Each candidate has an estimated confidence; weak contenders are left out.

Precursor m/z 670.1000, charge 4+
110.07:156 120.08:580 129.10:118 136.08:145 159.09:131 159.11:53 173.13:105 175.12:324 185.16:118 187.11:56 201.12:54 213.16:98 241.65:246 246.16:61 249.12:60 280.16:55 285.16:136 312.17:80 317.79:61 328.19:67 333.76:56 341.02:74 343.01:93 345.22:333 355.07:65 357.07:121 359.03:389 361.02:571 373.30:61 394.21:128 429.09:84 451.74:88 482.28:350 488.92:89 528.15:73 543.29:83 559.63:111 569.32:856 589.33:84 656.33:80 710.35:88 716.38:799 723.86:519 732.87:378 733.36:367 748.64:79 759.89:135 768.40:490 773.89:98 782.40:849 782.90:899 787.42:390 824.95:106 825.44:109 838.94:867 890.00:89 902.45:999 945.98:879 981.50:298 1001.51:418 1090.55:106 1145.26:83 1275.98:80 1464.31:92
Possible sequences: {"RKGPEFTREFESVLVDAFSHVAR": 0.99}
Modifications: none | Calculated mass: 2676.3772 Da | Explained intensity: 66% | Protein: Regulation of nuclear pre-mRNA domain-containing protein 1B (RPRD1B, Q9NQG5) | Organism: Homo sapiens
Identified fragments: 110.07 -> immonium H, 120.08 -> immonium F, 159.11 -> int(SV-CO), 175.12 -> y1, 185.16 -> int(VL-CO), 187.11 -> int(SV), 213.16 -> int(VL), 241.65 -> y4(2+), 246.16 -> y2, 249.12 -> int(FT), 285.16 -> y5(2+), 328.19 -> int(LVD), 345.22 -> y3, 394.21 -> y7(2+), 451.74 -> y8(2+), 482.28 -> y4, 488.92 -> b12(3+), 559.63 -> b14(3+), 569.32 -> y5, 716.38 -> y6, 723.86 -> b12-H2O(2+), 732.87 -> b12(2+), 773.89 -> b13-NH3(2+), 782.40 -> b13(2+), 787.42 -> y7, 838.94 -> b14(2+), 902.45 -> y8, 945.98 -> b16(2+), 981.50 -> b17(2+), 1001.51 -> y9

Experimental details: The sample is from Homo sapiens. Digestion of the proteins employed trypsin. Ion dissociation was performed by HCD.